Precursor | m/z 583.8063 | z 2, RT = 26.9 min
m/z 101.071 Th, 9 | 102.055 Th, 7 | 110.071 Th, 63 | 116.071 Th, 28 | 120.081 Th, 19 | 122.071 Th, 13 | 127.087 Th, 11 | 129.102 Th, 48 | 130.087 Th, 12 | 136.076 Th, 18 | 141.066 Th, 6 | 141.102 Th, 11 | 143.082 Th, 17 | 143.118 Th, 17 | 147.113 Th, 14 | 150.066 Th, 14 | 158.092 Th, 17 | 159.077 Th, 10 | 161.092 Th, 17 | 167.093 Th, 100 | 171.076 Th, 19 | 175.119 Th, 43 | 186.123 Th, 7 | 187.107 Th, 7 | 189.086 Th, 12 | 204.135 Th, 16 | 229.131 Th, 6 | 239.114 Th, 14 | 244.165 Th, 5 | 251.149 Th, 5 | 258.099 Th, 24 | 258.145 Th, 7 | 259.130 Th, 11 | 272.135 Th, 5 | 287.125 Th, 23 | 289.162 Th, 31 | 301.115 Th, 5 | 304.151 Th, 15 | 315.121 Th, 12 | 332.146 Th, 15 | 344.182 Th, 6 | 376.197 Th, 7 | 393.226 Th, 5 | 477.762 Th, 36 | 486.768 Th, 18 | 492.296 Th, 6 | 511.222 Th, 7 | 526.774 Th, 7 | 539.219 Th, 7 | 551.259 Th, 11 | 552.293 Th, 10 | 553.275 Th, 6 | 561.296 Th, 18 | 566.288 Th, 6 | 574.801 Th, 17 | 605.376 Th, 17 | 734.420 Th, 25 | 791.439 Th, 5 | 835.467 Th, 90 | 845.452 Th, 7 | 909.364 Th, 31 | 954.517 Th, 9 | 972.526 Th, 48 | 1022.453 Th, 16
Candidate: [+57.0215]-HHTEIVFAR 0.50; H[+57.0215]HTEIVFAR 0.40
The fragments leave the site open.
Protein: Sodium/potassium-transporting ATPase subunit alpha-1 (ATP1A1, P18907); Location: 682-690; Protein's organism: Equus caballus; Neutral mass: 1165.598 Da
Fragment annotation for the leading candidate:
m/z 101.071 Th, 9 unassigned | 102.055 Th, 7 imm(E) | 110.071 Th, 63 imm(H) | 116.071 Th, 28 unassigned | 120.081 Th, 19 imm(F) | 122.071 Th, 13 unassigned | 127.087 Th, 11 unassigned | 129.102 Th, 48 unassigned | 130.087 Th, 12 unassigned | 136.076 Th, 18 unassigned | 141.066 Th, 6 unassigned | 141.102 Th, 11 unassigned | 143.082 Th, 17 unassigned | 143.118 Th, 17 unassigned | 147.113 Th, 14 unassigned | 150.066 Th, 14 unassigned | 158.092 Th, 17 y1-NH3 | 159.077 Th, 10 unassigned | 161.092 Th, 17 unassigned | 167.093 Th, 100 a1 | 171.076 Th, 19 unassigned | 175.119 Th, 43 y1 | 186.123 Th, 7 unassigned | 187.107 Th, 7 unassigned | 189.086 Th, 12 unassigned | 204.135 Th, 16 unassigned | 229.131 Th, 6 y2-NH3 | 239.114 Th, 14 HT internal | 244.165 Th, 5 unassigned | 251.149 Th, 5 unassigned | 258.099 Th, 24 unassigned | 258.145 Th, 7 unassigned | 259.130 Th, 11 unassigned | 272.135 Th, 5 unassigned | 287.125 Th, 23 unassigned | 289.162 Th, 31 unassigned | 301.115 Th, 5 unassigned | 304.151 Th, 15 a2 | 315.121 Th, 12 unassigned | 332.146 Th, 15 b2 | 344.182 Th, 6 TEI internal | 376.197 Th, 7 y3-NH3 | 393.226 Th, 5 y3 | 477.762 Th, 36 y8-H2O^2+ | 486.768 Th, 18 y8^2+ | 492.296 Th, 6 y4 | 511.222 Th, 7 unassigned | 526.774 Th, 7 unassigned | 539.219 Th, 7 unassigned | 551.259 Th, 11 unassigned | 552.293 Th, 10 unassigned | 553.275 Th, 6 unassigned | 561.296 Th, 18 unassigned | 566.288 Th, 6 unassigned | 574.801 Th, 17 precursor-H2O^2+ | 605.376 Th, 17 y5 | 734.420 Th, 25 y6 | 791.439 Th, 5 unassigned | 835.467 Th, 90 y7 | 845.452 Th, 7 unassigned | 909.364 Th, 31 unassigned | 954.517 Th, 9 y8-H2O | 972.526 Th, 48 y8 | 1022.453 Th, 16 unassigned

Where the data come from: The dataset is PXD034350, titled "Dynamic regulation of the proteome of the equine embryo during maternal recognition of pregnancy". The biological source of the sample is Equus caballus. Proteins were digested with trypsin. Spectra were acquired by HCD fragmentation; the instrument was Q Exactive HF.